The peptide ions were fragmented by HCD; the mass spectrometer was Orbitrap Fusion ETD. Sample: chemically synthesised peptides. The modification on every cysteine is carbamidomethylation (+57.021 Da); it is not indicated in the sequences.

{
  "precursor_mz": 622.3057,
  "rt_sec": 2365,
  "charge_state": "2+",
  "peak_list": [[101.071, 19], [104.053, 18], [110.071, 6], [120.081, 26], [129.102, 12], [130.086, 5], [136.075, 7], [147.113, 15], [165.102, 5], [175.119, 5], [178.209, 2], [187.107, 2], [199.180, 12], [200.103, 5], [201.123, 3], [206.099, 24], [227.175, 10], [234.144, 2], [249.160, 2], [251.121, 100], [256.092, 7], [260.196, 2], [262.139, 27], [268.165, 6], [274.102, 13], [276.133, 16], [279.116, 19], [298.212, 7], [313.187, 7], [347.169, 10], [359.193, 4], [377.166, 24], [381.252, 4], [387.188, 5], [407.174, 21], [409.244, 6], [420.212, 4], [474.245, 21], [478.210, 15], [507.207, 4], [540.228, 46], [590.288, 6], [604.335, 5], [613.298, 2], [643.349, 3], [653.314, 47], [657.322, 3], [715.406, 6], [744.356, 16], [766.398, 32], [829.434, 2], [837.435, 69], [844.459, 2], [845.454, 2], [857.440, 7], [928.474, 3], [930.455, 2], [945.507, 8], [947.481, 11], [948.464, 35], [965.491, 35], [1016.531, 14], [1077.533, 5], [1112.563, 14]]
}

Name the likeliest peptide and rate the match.
MFQAILYDDK (very high)

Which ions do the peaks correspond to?
  101.071 immonium Q
  104.053 immonium M
  120.081 immonium F
  129.102 y1-H2O
  130.086 y1-NH3
  136.075 immonium Y
  147.113 y1
  199.180 IL-CO internal
  200.103 QA internal
  227.175 IL internal
  251.121 a2
  262.139 y2
  276.133 FQ internal
  279.116 b2
  298.212 AIL internal
  313.187 QAI internal
  347.169 FQA internal
  377.166 y3
  407.174 b3
  474.245 y8-H2O++
  478.210 b4
  507.207 LYDD internal
  540.228 y4
  613.298 parent-H2O++
  653.314 y5
  766.398 y6
  837.435 y7
  947.481 y8-H2O
  948.464 y8-NH3
  965.491 y8
  1112.563 y9

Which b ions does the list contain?
b2, b3 and b4.

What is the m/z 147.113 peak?
The ion observed at m/z 147.113 is y1. It represents the last residue (K), charge 1+.

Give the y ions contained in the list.
y1, y2, y3, y4, y5, y6, y7, y8 and y9.